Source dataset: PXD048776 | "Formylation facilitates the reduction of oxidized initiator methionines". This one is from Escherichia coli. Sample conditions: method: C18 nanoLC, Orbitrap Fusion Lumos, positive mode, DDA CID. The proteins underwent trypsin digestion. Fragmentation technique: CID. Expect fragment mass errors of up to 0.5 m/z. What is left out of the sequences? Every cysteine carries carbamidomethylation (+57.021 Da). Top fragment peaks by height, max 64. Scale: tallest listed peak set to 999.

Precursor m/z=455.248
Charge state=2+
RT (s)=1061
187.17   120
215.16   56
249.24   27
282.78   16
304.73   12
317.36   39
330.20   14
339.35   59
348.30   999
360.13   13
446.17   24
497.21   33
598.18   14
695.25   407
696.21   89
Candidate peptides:
* TIPTHQGR, almost certain
Monoisotopic mass: 908.4828 Da; Share of listed intensity explained: 92%; Bond coverage: 3 of 7; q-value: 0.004; Termini: one end was not made by the enzyme; Order not fixed by the main ion series: T1-I2, P3-T4, Q6-R8
Explained peaks: 348.30 y6²⁺, 695.25 y6, 187.17 a2, 696.21 y6 M+1, 339.35 y6-H2O²⁺, 497.21 y4, 249.24 y4²⁺, 446.17 p-H2O²⁺, 360.13 y3